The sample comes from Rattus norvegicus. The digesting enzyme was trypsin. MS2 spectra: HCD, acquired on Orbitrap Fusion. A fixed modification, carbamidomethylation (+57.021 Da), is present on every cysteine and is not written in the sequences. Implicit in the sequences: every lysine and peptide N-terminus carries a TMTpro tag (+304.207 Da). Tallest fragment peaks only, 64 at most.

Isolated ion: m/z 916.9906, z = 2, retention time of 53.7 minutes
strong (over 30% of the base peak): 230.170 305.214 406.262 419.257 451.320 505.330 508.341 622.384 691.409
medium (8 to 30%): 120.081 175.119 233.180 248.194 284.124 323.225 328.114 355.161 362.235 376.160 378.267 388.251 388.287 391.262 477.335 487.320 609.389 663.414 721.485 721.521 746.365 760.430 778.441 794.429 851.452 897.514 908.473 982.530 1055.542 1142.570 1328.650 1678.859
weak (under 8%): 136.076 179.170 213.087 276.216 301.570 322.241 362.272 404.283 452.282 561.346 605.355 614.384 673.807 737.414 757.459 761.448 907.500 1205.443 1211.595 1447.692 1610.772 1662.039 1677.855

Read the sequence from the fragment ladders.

At charge 2+, a precursor m/z of 916.9906 gives a neutral mass of 1831.967 Da.

From a start of water plus a proton (19.018), the y ions read from the C-terminal end:
y1 451.320: +432.302 = K(+304.21)
y2 508.341: +57.021 = G
y3 622.384: +114.043 = N
y4 737.414: +115.030 = D
y5 794.429: +57.015 = G
y6 851.452: +57.023 = G
y7 908.473: +57.021 = G
y8 1055.542: +147.069 = F
y9 1142.570: +87.028 = S
y10 1328.650: +186.080 = W
From the last y ion to the whole peptide (MH+): 504.32 = possibly L/I + S, or T + V, after taking off the terminal +304.21

Reading the b ions from the N-terminus, with a proton (1.007) as the start:
b1 406.262: +405.255 = T with the terminal +304.21
b2 505.330: +99.068 = V
b3 691.409: +186.079 = W
b4 778.441: +87.032 = S
b6 982.530: +204.089 = possibly F + G
b? 1211.595: +229.065 = possibly D + N
Difference between MH+ less water and the last b ion: 603.37 = an unassigned stretch

Match = TVWSFGGGDNGK, mass (calc.) = 1831.971 Da.

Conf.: 0.99
Ion assignments: immonium F at 120.081, tag ion at 305.214, a1 at 378.267, b1 at 406.262, y1 at 451.320, a2 at 477.335, b2-H2O at 487.320, b2 at 505.330, y2 at 508.341, y3-NH3 at 605.355, y3 at 622.384, a3 at 663.414, b3 at 691.409, y4 at 737.414, b4-H2O at 760.430, b4 at 778.441, y5 at 794.429, y6 at 851.452, b5-H2O at 907.500, y7 at 908.473, b6 at 982.530, y8 at 1055.542, y9 at 1142.570, b9 at 1211.595, y10 at 1328.650